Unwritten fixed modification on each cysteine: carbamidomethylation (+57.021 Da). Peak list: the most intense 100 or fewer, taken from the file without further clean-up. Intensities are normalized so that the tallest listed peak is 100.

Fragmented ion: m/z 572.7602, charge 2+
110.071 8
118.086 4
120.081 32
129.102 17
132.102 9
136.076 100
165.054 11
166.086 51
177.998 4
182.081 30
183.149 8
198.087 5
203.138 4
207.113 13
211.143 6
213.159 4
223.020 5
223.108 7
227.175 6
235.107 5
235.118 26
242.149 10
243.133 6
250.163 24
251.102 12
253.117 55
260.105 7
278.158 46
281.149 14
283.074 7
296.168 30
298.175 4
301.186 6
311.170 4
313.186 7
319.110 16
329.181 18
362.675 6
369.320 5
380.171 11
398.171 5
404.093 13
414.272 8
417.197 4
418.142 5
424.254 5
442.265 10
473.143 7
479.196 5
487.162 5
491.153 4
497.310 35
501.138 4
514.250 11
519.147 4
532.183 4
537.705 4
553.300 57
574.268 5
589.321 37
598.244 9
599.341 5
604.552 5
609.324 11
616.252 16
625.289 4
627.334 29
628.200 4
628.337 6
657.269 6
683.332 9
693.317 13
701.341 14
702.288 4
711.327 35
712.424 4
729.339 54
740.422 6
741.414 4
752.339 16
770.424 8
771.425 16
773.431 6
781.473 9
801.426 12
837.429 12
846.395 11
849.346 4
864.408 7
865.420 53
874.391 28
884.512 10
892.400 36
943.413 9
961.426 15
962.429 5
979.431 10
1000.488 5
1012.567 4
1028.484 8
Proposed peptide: HPYMSIYSF (99%)
Mods: none
Chemical formula: C55H73N11O14S
Monoisotopic mass: 1143.5059 Da
Bonds covered: 5 of 8
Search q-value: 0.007
Order not fixed by the main ion series: H1-P2, Y3-S5
Annotated peaks: immonium Y (136.076), y(2) (253.117), b(6) (729.339), y(1) (166.086), b(7) (892.400), b(6)-H2O (711.327), immonium F (120.081), b(7)-H2O (874.391), b(2) (235.118), b(5) (616.252), b(8)-H2O (961.426), a(6) (701.341), b(3)-H2O (380.171), b(8) (979.431), b(5)-H2O (598.244), immonium H (110.071), a(7) (864.408), y(2)-H2O (235.107), y(3)-H2O (398.171), b(8)-H2O M+1 (962.429), PYMS internal (479.196)

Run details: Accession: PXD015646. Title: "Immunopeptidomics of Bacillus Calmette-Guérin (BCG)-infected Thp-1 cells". Data were acquired on peptides that had not been treated with a protease. The spectra were recorded on Orbitrap Fusion Lumos.